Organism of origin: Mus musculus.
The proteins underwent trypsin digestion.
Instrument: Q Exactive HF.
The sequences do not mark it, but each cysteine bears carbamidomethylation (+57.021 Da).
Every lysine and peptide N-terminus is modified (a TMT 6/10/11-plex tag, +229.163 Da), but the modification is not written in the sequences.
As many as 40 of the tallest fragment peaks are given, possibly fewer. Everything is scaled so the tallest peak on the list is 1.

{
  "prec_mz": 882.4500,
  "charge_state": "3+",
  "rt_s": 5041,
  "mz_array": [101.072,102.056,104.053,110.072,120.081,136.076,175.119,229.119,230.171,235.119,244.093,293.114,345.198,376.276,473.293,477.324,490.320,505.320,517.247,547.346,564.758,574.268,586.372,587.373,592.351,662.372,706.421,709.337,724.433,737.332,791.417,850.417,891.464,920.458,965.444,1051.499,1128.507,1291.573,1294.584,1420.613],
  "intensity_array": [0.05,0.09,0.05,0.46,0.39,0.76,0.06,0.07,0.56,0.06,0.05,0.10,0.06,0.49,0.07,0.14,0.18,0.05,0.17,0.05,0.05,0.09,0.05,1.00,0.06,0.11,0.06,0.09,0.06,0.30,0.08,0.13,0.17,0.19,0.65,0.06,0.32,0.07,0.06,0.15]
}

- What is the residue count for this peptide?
  It has 19 residues.

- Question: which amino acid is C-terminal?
  Lysine, written K.

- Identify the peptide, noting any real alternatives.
  DGDGYIDYYEFVAALHPNK
Est. probability: 0.99

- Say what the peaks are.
  102.056 = imm E, 110.072 = imm H, 120.081 = imm F, 136.076 = imm Y, 229.119 = internal-ID, 230.171 = whole tag, 235.119 = internal-HP, 293.114 = internal-YE, 345.198 = b(1), 376.276 = y(1), 473.293 = y(2)-17, 490.320 = y(2), 517.247 = b(3), 574.268 = b(4), 587.373 = y(3), 706.421 = y(4)-18, 709.337 = a(5), 724.433 = y(4), 737.332 = b(5), 850.417 = b(6), 965.444 = b(7), 1128.507 = b(8), 1291.573 = b(9), 1420.613 = b(10)

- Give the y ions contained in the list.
  y1, y2, y3 and y4.

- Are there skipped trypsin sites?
  No, none.